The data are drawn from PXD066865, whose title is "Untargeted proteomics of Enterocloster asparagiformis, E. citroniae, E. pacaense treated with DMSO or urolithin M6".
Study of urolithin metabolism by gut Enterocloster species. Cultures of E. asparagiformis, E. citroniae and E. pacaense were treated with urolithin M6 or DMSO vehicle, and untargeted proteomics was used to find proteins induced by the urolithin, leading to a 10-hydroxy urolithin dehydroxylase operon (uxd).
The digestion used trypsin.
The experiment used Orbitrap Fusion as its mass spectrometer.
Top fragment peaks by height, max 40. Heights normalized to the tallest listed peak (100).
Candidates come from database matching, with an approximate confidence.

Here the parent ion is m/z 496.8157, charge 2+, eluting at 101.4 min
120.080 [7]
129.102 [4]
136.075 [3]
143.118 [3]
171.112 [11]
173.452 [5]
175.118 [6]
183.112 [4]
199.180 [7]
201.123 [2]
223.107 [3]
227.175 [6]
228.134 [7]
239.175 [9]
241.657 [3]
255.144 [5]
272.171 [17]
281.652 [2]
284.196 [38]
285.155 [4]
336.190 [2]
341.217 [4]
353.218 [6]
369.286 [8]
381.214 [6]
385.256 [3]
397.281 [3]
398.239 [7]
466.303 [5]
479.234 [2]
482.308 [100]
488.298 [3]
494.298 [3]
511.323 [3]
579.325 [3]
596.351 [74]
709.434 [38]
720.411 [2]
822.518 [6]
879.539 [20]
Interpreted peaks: 482.308 [y4]; 596.351 [y5]; 284.196 [b3]; 709.434 [y6]; 879.539 [y8]; 272.171 [y2]; 171.112 [b2]; 369.286 [a4]; 228.134 [internal LN]; 199.180 [internal LL-CO]; 398.239 [internal GLLN]; 227.175 [internal LL]; 822.518 [y7]; 175.118 [y1]; 255.144 [y2-NH3]; 341.217 [internal LLN]; 494.298 [b5-NH3]; 241.657 [y4++]; 511.323 [b5]; 579.325 [y5-NH3]; 397.281 [b4]; 143.118 [a2]; 385.256 [y3]; 488.298 [p-NH3++]
Peptide call: LGLLNPLPR
How sure: 0.99
Mods: none; Monoisotopic mass: 991.6179 Da; Share of listed intensity explained: 85%; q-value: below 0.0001; Protein match: Indolepyruvate oxidoreductase subunit IorA (WMQ36_25510, A0ABV1DD60); Protein positions: 203-211; Species: Enterocloster hominis; Measured neutral mass: 991.617 Da; Stretches of unproven order: none